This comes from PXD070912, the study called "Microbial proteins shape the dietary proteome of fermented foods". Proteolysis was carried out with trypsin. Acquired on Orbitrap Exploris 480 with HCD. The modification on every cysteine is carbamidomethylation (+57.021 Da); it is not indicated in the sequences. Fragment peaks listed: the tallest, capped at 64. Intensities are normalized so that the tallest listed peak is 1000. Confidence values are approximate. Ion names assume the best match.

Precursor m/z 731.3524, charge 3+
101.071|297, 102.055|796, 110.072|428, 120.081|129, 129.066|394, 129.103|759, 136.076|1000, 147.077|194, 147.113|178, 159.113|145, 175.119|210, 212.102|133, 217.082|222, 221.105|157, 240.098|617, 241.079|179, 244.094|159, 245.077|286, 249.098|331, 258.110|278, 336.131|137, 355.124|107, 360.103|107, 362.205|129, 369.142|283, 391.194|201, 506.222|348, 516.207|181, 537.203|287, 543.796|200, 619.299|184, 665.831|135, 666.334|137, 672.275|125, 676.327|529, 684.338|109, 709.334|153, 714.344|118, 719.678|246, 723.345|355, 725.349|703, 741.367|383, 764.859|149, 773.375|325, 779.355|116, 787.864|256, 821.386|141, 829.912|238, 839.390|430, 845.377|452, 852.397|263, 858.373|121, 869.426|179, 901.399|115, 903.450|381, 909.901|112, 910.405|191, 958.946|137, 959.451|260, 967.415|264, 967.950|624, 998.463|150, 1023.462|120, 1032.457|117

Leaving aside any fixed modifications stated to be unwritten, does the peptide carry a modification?
Nope.

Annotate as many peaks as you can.
147.11 y1; 362.21 y3; 684.34 y6; 741.37 y7; 869.43 y8; 998.46 y9; 709.33 y12^2; 773.38 y13^2; 829.91 y14^2; 903.45 y15^2; 258.11 b2; 959.45 b16^2; 1023.46 b17^2; 129.10 y1-18; 666.33 y6-18; 723.35 y7-18; 852.40 y8-17; 764.86 y13-17^2; 240.10 b2-18; 241.08 b2-17; 369.14 b3-18; 516.21 b4-18; 102.06 a1; 725.35 p-18^3; 101.07 Q immonium; 110.07 H immonium; 120.08 F immonium; 136.08 Y immonium

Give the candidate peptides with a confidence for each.
  EQEFLKYQQEQGGHQSQK (confidence 99%)

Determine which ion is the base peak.
Peak at m/z 136.076, assigned Y immonium: the immonium ion of tyrosine.

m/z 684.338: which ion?
The peak at m/z 684.338 is the ion y6, which here means the last 6 residues (GHQSQK), charge 1+.

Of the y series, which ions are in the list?
y1, y3, y6, y7, y8, y9, y12, y13, y14 and y15.